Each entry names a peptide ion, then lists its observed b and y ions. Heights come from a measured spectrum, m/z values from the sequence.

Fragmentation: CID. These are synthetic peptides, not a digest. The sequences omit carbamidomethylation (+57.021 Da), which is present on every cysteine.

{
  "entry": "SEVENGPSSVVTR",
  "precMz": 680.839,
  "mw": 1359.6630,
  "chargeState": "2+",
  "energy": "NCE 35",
  "ms2": [[217.082, 17, "b2"], [276.167, 33, "y2"], [316.150, 19, "b3"], [324.687, 1, "y6^2"], [373.214, 2, "y7^2"], [375.235, 45, "y3"], [445.193, 24, "b4"], [474.303, 25, "y4"], [523.267, 11, "y10^2"], [559.236, 23, "b5"], [561.336, 18, "y5"], [572.801, 87, "y11^2"], [616.257, 28, "b6"], [637.323, 1, "y12^2"], [648.367, 12, "y6"], [713.310, 1, "b7"], [745.420, 95, "y7"], [800.342, 3, "b8"], [802.442, 100, "y8"], [887.374, 4, "b9"], [916.485, 93, "y9"], [986.443, 13, "b10"], [1045.527, 56, "y10"], [1085.511, 20, "b11"], [1144.596, 11, "y11"], [1186.559, 9, "b12"]]
}

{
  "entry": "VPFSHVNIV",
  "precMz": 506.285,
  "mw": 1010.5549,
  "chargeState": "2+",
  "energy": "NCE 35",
  "ms2": [[197.128, 2, "b2"], [231.170, 6, "y2"], [284.648, 1, "b5^2"], [334.182, 1, "b6^2"], [344.197, 1, "b3"], [345.213, 2, "y3"], [391.203, 21, "b7^2"], [408.224, 2, "y7^2"], [431.229, 1, "b4"], [444.282, 1, "y4"], [447.745, 100, "b8^2"], [456.751, 47, "y8^2"], [568.288, 4, "b5"], [581.341, 1, "y5"], [667.356, 9, "b6"], [668.373, 4, "y6"], [781.399, 18, "b7"], [815.441, 10, "y7"], [894.483, 12, "b8"], [912.494, 3, "y8"]]
}

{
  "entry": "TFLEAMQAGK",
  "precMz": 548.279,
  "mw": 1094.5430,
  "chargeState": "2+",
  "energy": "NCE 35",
  "ms2": [[204.134, 4, "y2"], [249.123, 39, "b2"], [267.639, 1, "y5^2"], [275.171, 7, "y3"], [303.157, 1, "y6^2"], [362.207, 14, "b3"], [403.230, 9, "y4"], [424.221, 14, "y8^2"], [491.250, 15, "b4"], [497.755, 3, "y9^2"], [534.270, 16, "y5"], [562.287, 4, "b5"], [605.308, 28, "y6"], [693.328, 6, "b6"], [734.350, 42, "y7"], [821.386, 6, "b7"], [847.434, 100, "y8"], [892.423, 7, "b8"], [949.445, 4, "b9"], [994.503, 1, "y9"]]
}

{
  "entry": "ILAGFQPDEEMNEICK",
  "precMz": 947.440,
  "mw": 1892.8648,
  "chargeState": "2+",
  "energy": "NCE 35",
  "ms2": [[298.213, 1, "b3"], [307.143, 3, "y2"], [355.234, 1, "b4"], [420.228, 4, "y3"], [502.302, 5, "b5"], [549.270, 3, "y4"], [584.236, 2, "y9^2"], [630.361, 21, "b6"], [632.763, 2, "y10^2"], [663.313, 5, "y5"], [696.792, 3, "y11^2"], [727.414, 1, "b7"], [770.326, 8, "y12^2"], [794.354, 6, "y6"], [798.837, 8, "y13^2"], [834.356, 30, "y14^2"], [842.441, 4, "b8"], [890.898, 2, "y15^2"], [923.396, 9, "y7"], [971.483, 2, "b9"], [1052.439, 4, "y8"], [1100.526, 3, "b10"], [1167.466, 2, "y9"], [1231.566, 2, "b11"], [1264.518, 100, "y10"], [1345.609, 1, "b12"], [1392.577, 13, "y11"], [1474.652, 3, "b13"], [1539.645, 3, "y12"], [1587.736, 3, "b14"], [1596.667, 3, "y13"], [1667.704, 1, "y14"], [1747.767, 1, "b15"]]
}